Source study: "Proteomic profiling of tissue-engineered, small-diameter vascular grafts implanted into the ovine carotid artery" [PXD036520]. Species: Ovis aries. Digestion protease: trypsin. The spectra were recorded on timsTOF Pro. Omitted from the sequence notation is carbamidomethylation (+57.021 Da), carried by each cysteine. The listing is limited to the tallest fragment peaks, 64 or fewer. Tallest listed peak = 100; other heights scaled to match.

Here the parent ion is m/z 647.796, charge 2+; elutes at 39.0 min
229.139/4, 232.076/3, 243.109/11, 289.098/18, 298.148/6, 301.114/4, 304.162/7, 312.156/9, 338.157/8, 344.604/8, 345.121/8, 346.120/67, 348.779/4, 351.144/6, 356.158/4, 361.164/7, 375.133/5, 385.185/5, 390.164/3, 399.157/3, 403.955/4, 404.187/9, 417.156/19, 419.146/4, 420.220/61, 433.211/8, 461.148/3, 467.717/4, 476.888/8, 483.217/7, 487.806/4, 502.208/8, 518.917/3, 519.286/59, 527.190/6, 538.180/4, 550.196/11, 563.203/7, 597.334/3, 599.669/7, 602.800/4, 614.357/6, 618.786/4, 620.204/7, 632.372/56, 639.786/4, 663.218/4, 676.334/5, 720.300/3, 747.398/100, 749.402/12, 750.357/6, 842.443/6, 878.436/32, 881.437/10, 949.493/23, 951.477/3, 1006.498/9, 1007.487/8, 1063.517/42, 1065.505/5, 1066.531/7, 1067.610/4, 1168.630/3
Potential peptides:
#1 [+43.0058]-GMGGAMDLVSSAR 0.90
Formula: C50H87N17O19S2 | Calculated mass: 1293.5806 Da | Explained intensity: 63% | Precursor neutral mass: 1293.577 Da | Residues whose order the peaks leave open: G1-M2, S10-R13
Assigned peaks:
229.139/4 <unknown>, 232.076/3 <b2>, 243.109/11 <unknown>, 289.098/18 <b3>, 298.148/6 <unknown>, 301.114/4 <unknown>, 304.162/7 <unknown>, 312.156/9 <unknown>, 338.157/8 <unknown>, 344.604/8 <unknown>, 345.121/8 <unknown>, 346.120/67 <b4>, 348.779/4 <unknown>, 351.144/6 <unknown>, 356.158/4 <unknown>, 361.164/7 <unknown>, 375.133/5 <int. GAMD>, 385.185/5 <unknown>, 390.164/3 <unknown>, 399.157/3 <unknown>, 403.955/4 <unknown>, 404.187/9 <unknown>, 417.156/19 <b5>, 419.146/4 <unknown>, 420.220/61 <y4>, 433.211/8 <unknown>, 461.148/3 <unknown>, 467.717/4 <unknown>, 476.888/8 <unknown>, 483.217/7 <unknown>, 487.806/4 <unknown>, 502.208/8 <unknown>, 518.917/3 <unknown>, 519.286/59 <y5>, 527.190/6 <unknown>, 538.180/4 <unknown>, 550.196/11 <unknown>, 563.203/7 <unknown>, 597.334/3 <unknown>, 599.669/7 <unknown>, 602.800/4 <unknown>, 614.357/6 <y6-H2O>, 618.786/4 <unknown>, 620.204/7 <unknown>, 632.372/56 <y6>, 639.786/4 <unknown>, 663.218/4 <b7>, 676.334/5 <unknown>, 720.300/3 <unknown>, 747.398/100 <y7>, 749.402/12 <unknown>, 750.357/6 <unknown>, 842.443/6 <unknown>, 878.436/32 <y8>, 881.437/10 <unknown>, 949.493/23 <y9>, 951.477/3 <unknown>, 1006.498/9 <y10>, 1007.487/8 <unknown>, 1063.517/42 <y11>, 1065.505/5 <unknown>, 1066.531/7 <unknown>, 1067.610/4 <unknown>, 1168.630/3 <unknown>